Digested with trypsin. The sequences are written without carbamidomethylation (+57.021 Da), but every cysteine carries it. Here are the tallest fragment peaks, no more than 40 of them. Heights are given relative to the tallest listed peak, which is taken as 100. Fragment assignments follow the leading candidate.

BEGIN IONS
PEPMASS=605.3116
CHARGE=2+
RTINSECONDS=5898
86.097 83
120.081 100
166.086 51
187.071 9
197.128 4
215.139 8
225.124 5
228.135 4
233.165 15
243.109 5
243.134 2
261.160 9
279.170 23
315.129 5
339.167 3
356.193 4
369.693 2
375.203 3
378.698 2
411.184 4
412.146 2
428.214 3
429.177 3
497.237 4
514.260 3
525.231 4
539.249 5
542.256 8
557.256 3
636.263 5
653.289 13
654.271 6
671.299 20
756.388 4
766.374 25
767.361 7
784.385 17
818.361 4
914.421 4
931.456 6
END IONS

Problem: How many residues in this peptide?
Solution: 10 residues in total.

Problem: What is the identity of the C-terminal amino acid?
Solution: Phenylalanine, F.

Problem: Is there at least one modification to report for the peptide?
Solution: Nope.

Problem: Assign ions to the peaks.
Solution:
86.097  imm(L/I)
120.081  imm(F)
166.086  y1
187.071  internal-GE
215.139  a2
225.124  b2-H2O
228.135  internal-NI
243.109  internal-QN
243.134  b2
261.160  y2-H2O
279.170  y2
315.129  internal-GEQ
356.193  internal-QNI
375.203  internal-NIF
411.184  b4-H2O
428.214  internal-IGEQ
539.249  b5-H2O
557.256  b5
653.289  b6-H2O
654.271  b6-NH3
671.299  b6
756.388  a7
766.374  b7-H2O
767.361  b7-NH3
784.385  b7
914.421  b8-NH3
931.456  b8

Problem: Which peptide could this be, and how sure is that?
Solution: EIGEQNIFLF 99%

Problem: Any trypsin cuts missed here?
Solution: None.

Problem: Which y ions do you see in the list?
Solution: y1 and y2.